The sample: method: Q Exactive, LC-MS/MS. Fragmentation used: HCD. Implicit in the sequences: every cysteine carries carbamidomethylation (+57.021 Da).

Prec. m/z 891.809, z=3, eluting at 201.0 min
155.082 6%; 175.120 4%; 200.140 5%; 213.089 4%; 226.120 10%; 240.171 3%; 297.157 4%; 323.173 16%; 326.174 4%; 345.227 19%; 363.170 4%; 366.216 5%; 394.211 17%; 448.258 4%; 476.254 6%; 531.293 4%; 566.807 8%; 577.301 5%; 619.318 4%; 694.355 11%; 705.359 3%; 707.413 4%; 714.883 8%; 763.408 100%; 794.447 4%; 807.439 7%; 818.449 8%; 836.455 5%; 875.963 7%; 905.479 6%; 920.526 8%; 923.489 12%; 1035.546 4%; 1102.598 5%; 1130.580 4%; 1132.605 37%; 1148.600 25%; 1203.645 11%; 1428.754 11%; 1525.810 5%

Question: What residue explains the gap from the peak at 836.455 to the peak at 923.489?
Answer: Delta = 87.034; match: serine (S) (residue mass 87.032).

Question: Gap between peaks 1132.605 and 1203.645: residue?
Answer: A gap of 71.040 fits alanine (A), residue mass 71.037.

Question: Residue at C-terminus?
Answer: R (arginine).

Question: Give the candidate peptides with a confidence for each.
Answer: EPPGLTQLSPGAPPQAPDLLYADGLR
Match probability: 0.99

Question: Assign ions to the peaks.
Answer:
  155.082 internal PG
  175.120 y1
  213.089 internal PD
  226.120 internal PQ
  297.157 internal PQA
  323.173 internal PPQ
  326.174 internal PDL
  345.227 y3
  363.170 b4-H2O
  394.211 internal APPQ
  476.254 b5-H2O
  531.293 y5
  566.807 y10 2+
  577.301 b6-H2O
  694.355 y6
  705.359 b7-H2O
  714.883 y13 2+
  763.408 y14 2+
  807.439 y7
  818.449 b8-H2O
  836.455 b8
  875.963 y17 2+
  905.479 b9-H2O
  920.526 y8
  923.489 b9
  1035.546 y9
  1130.580 b12-H2O
  1132.605 y10
  1148.600 b12
  1203.645 y11
  1428.754 y13
  1525.810 y14